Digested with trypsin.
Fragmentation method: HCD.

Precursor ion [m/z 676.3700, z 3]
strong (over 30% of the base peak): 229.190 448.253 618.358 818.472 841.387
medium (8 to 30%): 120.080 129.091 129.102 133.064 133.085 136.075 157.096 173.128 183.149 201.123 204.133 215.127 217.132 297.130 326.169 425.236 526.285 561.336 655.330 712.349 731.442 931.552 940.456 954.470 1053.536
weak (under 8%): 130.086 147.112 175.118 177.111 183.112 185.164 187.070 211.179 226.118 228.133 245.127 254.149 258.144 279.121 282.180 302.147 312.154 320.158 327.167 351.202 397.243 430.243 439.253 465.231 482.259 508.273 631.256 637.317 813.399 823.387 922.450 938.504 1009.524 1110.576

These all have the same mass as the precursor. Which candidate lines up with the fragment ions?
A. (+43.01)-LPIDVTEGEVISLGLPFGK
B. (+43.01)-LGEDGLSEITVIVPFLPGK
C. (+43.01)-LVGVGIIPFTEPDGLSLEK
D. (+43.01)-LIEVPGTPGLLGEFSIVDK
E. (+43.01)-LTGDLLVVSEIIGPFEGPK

Answer: A, (+43.01)-LPIDVTEGEVISLGLPFGK. Number of matched b and y ions: 12 for A, 4 for B, 2 for C, 2 for D and 3 for E.

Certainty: confident, 98%
Annotated peaks: 147.112 is y1, 204.133 is y2, 351.202 is y3, 448.253 is y4, 561.336 is y5, 618.358 is y6, 731.442 is y7, 818.472 is y8, 931.552 is y9, 157.096 is b1, 254.149 is b2, 482.259 is b4, 130.086 is y1-NH3, 430.243 is y4-H2O, 129.102 is a1, 173.128 is int VT-CO, 183.112 is int VT-H2O, 187.070 is int EG, 201.123 is int VT, 217.132 is int PF-CO, 245.127 is int PF, 258.144 is int SLG, 302.147 is int PFG, 326.169 is int PID, 425.236 is int PIDV, 526.285 is int PIDVT, 655.330 is int PIDVTE, 120.080 is imm(F)